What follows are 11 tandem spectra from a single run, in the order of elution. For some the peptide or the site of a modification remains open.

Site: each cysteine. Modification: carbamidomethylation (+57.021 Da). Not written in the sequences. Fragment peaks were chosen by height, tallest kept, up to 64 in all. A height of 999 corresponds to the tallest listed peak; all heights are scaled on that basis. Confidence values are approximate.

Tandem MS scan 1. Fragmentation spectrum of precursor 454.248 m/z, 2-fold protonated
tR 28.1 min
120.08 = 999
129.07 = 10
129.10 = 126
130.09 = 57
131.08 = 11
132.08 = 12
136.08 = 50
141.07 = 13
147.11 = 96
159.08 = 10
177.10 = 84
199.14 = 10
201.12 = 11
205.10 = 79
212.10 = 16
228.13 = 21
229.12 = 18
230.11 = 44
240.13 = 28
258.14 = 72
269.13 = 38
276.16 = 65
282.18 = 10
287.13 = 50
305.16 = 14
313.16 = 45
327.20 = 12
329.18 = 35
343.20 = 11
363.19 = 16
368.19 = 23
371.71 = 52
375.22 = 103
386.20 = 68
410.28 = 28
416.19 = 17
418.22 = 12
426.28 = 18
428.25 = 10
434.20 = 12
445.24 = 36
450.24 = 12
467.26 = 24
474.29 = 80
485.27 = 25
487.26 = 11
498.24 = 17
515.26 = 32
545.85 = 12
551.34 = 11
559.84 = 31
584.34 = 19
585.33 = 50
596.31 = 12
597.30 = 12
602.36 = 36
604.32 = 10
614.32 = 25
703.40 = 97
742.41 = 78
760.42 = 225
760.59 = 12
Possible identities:
1) FGTQVVEK (prob. 99%)
Fragment matches: 147.11 = y1, 276.16 = y2, 375.22 = y3, 474.29 = y4, 602.36 = y5, 703.40 = y6, 760.42 = y7, 205.10 = b2, 434.20 = b4, 129.10 = y1-H2O, 130.09 = y1-NH3, 258.14 = y2-H2O, 584.34 = y5-H2O, 585.33 = y5-NH3, 343.20 = y6-H2O^2, 742.41 = y7-H2O, 371.71 = y7-H2O^2, 416.19 = b4-H2O, 515.26 = b5-H2O, 614.32 = b6-H2O, 177.10 = a2, 445.24 = precursor-H2O^2, 131.08 = internal GT-CO, 141.07 = internal GT-H2O, 159.08 = internal GT, 199.14 = internal VV, 201.12 = internal VE-CO, 212.10 = internal TQ-H2O, 228.13 = internal QV, 229.12 = internal VE, 230.11 = internal TQ, 269.13 = internal GTQ-H2O, 287.13 = internal GTQ, 327.20 = internal QVV, 329.18 = internal TQV, 386.20 = internal GTQV, 428.25 = internal TQVV, 120.08 = imm(F)

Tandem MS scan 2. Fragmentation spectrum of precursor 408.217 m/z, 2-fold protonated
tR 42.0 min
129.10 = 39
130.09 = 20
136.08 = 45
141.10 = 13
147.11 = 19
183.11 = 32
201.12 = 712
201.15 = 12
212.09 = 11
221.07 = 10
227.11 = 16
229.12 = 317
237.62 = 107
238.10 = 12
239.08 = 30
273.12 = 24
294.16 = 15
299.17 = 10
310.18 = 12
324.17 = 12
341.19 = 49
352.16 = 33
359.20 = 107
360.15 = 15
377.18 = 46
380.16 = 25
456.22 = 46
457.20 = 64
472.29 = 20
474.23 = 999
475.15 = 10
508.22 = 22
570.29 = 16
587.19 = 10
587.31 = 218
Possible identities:
1) DLLPSRD (prob. 90%)
Fragment matches: 377.18 = y3, 474.23 = y4, 237.62 = y4^2, 587.31 = y5, 294.16 = y5^2, 229.12 = b2, 273.12 = y2-NH3, 360.15 = y3-NH3, 456.22 = y4-H2O, 457.20 = y4-NH3, 570.29 = y5-NH3, 201.12 = a2, 341.19 = internal PSR

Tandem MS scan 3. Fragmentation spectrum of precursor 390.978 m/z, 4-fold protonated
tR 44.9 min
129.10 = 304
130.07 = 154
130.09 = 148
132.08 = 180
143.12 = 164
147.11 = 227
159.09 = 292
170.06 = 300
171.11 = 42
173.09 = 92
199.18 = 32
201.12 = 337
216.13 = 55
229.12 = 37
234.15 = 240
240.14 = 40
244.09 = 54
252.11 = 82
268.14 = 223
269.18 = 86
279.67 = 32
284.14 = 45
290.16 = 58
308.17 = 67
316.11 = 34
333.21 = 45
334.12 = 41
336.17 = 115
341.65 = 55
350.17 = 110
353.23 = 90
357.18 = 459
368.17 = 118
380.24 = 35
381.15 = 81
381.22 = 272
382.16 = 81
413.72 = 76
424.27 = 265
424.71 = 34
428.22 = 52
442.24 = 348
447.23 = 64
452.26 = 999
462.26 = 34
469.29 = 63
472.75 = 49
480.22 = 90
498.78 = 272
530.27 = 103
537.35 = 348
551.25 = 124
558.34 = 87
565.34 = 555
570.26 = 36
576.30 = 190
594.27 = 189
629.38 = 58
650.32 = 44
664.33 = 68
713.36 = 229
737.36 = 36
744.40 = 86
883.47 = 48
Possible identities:
1) (pyro)-ERLAILGIHNEVSK (prob. 65%)
Fragment matches: 147.11 = y1, 234.15 = y2, 333.21 = y3, 462.26 = y4, 576.30 = y5, 713.36 = y6, 357.18 = y6^2, 413.72 = y7^2, 883.47 = y8, 442.24 = y8^2, 498.78 = y9^2, 268.14 = b2, 381.22 = b3, 452.26 = b4, 565.34 = b5, 129.10 = y1-H2O, 130.09 = y1-NH3, 216.13 = y2-H2O, 240.14 = a2, 353.23 = a3, 424.27 = a4, 537.35 = a5, 143.12 = internal LG-CO, 171.11 = internal LG, 201.12 = internal EV-CO, 229.12 = internal EV, 244.09 = internal NE, 252.11 = internal HN, 308.17 = internal GIH, 381.15 = internal HNE, 480.22 = internal HNEV

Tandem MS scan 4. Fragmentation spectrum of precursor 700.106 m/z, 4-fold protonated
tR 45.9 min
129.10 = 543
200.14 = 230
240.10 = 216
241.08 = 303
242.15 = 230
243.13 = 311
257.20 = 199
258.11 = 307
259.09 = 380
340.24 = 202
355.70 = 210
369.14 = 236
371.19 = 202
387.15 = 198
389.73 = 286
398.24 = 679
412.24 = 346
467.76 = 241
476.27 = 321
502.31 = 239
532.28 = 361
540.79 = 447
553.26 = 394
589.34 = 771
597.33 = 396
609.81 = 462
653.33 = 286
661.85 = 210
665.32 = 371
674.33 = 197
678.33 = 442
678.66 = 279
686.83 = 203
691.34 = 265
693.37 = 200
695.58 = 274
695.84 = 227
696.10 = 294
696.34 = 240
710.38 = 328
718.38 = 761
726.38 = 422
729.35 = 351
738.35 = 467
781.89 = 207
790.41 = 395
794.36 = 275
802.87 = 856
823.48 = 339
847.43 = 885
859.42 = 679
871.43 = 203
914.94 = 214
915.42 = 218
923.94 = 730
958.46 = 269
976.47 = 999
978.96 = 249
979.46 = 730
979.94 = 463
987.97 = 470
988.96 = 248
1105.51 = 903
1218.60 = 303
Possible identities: not identified

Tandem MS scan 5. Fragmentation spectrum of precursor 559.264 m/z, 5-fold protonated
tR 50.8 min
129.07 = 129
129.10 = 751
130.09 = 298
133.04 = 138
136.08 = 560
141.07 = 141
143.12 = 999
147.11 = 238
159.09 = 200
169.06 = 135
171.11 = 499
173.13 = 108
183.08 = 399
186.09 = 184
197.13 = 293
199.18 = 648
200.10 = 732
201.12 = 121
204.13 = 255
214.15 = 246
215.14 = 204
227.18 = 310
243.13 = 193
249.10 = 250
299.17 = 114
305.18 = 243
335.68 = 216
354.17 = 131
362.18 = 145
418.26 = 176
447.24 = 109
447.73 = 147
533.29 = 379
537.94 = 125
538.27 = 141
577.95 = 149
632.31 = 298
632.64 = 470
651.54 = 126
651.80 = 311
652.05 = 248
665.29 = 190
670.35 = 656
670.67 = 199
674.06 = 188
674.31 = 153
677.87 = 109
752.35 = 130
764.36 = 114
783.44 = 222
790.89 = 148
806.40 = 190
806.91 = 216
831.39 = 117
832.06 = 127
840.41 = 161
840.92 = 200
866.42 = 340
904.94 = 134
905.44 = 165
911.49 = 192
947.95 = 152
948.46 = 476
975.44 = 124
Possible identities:
1) VAQLEAQCQEPCKDTVQIHDITGK with an aluminium ion in place of three protons (+23.958 Da) (unlocalised) (prob. 90%)
Fragment matches: 147.11 = y1, 204.13 = y2, 305.18 = y3, 418.26 = y4, 533.29 = y5, 670.35 = y6, 335.68 = y6^2, 783.44 = y7, 911.49 = y8, 677.87 = y12^2, 806.40 = y14^2, 537.94 = y14^3, 832.06 = y21^3, 171.11 = b2, 299.17 = b3, 764.36 = b7, 129.10 = y1-H2O, 130.09 = y1-NH3, 201.12 = y4-NH3^2, 447.24 = y8-H2O^2, 447.73 = y8-NH3^2, 143.12 = a2, 133.04 = imm(C(cam)), 538.27 = y14^3 M+1

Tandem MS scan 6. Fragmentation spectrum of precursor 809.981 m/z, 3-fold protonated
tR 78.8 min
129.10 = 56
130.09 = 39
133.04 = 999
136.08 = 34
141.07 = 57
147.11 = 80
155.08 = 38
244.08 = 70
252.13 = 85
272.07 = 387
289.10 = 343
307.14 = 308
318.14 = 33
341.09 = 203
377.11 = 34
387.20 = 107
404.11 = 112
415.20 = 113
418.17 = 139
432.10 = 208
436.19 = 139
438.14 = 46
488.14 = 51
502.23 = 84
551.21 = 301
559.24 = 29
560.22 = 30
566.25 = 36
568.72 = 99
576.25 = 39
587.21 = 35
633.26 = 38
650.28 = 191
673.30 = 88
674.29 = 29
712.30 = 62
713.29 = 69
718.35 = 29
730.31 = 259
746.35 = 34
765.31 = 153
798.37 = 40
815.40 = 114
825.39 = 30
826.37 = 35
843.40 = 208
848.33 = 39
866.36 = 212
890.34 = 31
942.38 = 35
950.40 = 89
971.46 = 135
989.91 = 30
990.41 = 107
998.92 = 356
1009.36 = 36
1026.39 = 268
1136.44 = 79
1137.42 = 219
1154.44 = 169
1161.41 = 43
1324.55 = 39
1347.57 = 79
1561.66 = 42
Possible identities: no peptide assigned

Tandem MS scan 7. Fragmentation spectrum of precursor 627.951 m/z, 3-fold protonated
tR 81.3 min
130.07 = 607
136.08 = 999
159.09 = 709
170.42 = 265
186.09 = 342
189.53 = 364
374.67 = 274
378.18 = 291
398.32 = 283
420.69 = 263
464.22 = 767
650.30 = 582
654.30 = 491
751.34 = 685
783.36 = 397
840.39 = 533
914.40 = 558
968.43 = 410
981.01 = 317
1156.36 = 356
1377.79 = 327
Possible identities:
1) GRYYWGGQYTWDMAK (prob. 90%)
Fragment matches: 464.22 = y4, 650.30 = y5, 751.34 = y6, 914.40 = y7, 783.36 = b6, 420.69 = b7^2, 968.43 = b8, 186.09 = internal GQ, 136.08 = imm(Y), 159.09 = imm(W)

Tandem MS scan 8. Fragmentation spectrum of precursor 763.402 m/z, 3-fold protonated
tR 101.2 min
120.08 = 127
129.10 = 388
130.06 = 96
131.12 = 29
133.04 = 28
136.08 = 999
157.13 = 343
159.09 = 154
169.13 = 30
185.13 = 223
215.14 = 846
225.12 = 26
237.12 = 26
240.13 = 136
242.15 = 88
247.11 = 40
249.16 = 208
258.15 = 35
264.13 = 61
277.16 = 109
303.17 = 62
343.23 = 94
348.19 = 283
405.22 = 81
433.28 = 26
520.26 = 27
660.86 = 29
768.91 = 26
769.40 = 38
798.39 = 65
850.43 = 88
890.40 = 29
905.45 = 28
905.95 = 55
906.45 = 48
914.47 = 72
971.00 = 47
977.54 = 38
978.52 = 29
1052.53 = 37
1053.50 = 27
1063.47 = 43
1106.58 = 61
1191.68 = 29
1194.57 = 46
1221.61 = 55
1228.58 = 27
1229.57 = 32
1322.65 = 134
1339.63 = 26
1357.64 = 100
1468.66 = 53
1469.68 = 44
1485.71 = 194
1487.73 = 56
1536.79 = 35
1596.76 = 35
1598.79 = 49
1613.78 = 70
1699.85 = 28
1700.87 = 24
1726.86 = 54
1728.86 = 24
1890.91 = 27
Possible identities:
1) ALYLQYTDETFRTTIEKPV (prob. 99%)
Fragment matches: 215.14 = y2, 343.23 = y3, 1191.68 = y10, 660.86 = y11^2, 1536.79 = y13, 768.91 = y13^2, 1699.85 = y14, 850.43 = y14^2, 914.47 = y15^2, 971.00 = y16^2, 1052.53 = y17^2, 185.13 = b2, 348.19 = b3, 905.45 = y15-H2O^2, 905.95 = y15-NH3^2, 157.13 = a2, 240.13 = internal EK-H2O, 242.15 = internal LQ, 249.16 = internal LY-CO, 258.15 = internal EK, 277.16 = internal LY, 405.22 = internal YLQ, 120.08 = imm(F), 136.08 = imm(Y)

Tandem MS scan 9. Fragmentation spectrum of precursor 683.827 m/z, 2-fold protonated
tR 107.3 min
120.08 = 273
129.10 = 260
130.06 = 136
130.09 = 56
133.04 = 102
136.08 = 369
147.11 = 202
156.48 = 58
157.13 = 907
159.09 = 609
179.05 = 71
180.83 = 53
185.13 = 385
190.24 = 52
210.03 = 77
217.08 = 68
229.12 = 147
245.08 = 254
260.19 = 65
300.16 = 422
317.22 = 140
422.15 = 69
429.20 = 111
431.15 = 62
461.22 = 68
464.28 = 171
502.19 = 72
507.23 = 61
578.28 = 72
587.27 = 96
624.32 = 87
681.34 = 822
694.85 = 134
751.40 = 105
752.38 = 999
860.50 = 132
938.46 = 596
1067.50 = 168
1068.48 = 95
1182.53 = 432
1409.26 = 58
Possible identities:
1) ALDEWAGCFGIK (prob. 99%)
Fragment matches: 147.11 = y1, 260.19 = y2, 317.22 = y3, 464.28 = y4, 624.32 = y5, 681.34 = y6, 752.38 = y7, 938.46 = y8, 1067.50 = y9, 1182.53 = y10, 185.13 = b2, 300.16 = b3, 429.20 = b4, 129.10 = y1-H2O, 130.09 = y1-NH3, 461.22 = y8-NH3^2, 157.13 = a2, 217.08 = internal DE-CO, 229.12 = internal LD, 245.08 = internal DE, 422.15 = internal GCFG, 431.15 = internal DEW, 502.19 = internal DEWA, 120.08 = imm(F), 133.04 = imm(C(cam)), 159.09 = imm(W)

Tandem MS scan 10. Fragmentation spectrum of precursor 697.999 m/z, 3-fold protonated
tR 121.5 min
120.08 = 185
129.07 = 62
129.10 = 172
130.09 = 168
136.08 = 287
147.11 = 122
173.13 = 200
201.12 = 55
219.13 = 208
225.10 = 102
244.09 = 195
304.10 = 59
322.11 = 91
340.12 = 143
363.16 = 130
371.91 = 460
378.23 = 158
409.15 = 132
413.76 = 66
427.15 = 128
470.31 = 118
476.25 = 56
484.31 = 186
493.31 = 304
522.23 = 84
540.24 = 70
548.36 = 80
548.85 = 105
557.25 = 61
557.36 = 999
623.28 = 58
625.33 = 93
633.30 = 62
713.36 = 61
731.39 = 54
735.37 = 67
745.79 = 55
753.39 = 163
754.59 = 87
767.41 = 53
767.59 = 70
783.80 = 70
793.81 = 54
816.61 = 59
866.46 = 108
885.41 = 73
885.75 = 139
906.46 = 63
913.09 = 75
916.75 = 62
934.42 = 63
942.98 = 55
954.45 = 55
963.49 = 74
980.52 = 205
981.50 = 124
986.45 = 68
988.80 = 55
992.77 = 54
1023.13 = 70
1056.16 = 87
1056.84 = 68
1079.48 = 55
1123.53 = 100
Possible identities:
1) AGDFLEANYMNLQRSYTV (prob. 90%)
Fragment matches: 219.13 = y2, 625.33 = y5, 753.39 = y6, 866.46 = y7, 980.52 = y8, 129.07 = b2, 244.09 = b3, 633.30 = b6, 201.12 = y2-H2O, 735.37 = y6-H2O, 963.49 = y8-NH3, 120.08 = imm(F), 136.08 = imm(Y)

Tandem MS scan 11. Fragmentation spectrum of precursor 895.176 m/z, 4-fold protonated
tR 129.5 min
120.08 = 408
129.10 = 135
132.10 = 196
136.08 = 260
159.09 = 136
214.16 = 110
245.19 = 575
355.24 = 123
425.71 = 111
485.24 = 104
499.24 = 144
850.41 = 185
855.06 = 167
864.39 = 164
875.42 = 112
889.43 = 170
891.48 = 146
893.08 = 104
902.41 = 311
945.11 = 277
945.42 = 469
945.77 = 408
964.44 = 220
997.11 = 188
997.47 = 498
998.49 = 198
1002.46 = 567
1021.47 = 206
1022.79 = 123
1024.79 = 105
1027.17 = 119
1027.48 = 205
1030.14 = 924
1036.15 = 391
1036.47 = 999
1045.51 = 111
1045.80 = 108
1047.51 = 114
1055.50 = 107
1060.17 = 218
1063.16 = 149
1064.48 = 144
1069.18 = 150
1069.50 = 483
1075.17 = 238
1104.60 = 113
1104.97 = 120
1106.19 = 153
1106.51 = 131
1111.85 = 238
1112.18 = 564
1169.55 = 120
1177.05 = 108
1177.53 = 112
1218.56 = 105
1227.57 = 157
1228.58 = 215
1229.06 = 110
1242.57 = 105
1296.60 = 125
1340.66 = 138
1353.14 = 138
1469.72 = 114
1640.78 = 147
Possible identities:
1) CLRLCFFPFVENGHSESSGQTHLEGDTVQII (prob. 90%)
Fragment matches: 132.10 = y1, 245.19 = y2, 1242.57 = y23^2, 850.41 = b6, 425.71 = b6^2, 997.47 = b7, 499.24 = b7^2, 1340.66 = b10, 1469.72 = b11, 1640.78 = b13, 889.43 = b14^2, 1177.05 = b20^2, 1227.57 = b21^2, 864.39 = b22^3, 945.11 = b24^3, 1002.46 = b26^3, 1036.15 = b27^3, 1069.18 = b28^3, 1111.85 = b29^3, 355.24 = y3-H2O, 1218.56 = b21-H2O^2, 120.08 = imm(F), 1036.47 = b27^3 M+1, 1112.18 = b29^3 M+1

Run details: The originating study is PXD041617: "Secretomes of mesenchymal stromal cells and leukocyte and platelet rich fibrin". The sample comes from Homo sapiens. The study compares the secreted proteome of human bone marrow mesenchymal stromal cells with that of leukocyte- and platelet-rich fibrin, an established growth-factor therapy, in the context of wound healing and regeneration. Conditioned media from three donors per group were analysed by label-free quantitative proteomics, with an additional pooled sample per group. The sample: material: L-PRF conditioned medium; extract: conditioned medium, 3 kDa ultrafiltration. Enzyme: trypsin. Recorded with HCD fragmentation (instrument: LTQ Orbitrap Elite).